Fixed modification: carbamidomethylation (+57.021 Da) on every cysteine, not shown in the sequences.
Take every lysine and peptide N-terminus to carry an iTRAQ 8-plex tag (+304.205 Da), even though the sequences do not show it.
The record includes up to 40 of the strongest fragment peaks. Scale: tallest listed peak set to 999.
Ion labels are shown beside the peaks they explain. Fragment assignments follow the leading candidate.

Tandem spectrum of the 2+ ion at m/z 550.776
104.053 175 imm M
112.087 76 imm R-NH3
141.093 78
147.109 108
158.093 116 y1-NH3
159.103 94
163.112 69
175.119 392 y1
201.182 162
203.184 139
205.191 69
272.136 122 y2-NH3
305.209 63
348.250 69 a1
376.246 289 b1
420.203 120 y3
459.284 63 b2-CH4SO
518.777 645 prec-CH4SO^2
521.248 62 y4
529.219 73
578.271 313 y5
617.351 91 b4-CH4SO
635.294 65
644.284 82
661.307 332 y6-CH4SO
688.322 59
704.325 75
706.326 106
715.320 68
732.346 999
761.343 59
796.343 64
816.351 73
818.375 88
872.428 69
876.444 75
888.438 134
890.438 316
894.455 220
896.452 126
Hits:
1) AM[Oxidation]GTMNR | 0.99
Chemical formula: C36[13C]7H77N14[15N]O14S2; Monoisotopic mass: 1099.5421 Da; Share of listed intensity explained: 45%; Bond coverage: 5 of 6; Protein's organism: Capra hircus; Precursor neutral mass: 1099.537 Da; Order taken from the database: M5-N6

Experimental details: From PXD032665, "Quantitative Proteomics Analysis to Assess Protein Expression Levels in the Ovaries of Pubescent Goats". Source species: Capra hircus. The sample: strain: Anhui white goat; material: ovary; itraq mix: prepubertal and pubertal ovaries. The proteins had been digested by trypsin. The mass spectrometer was Q Exactive HF.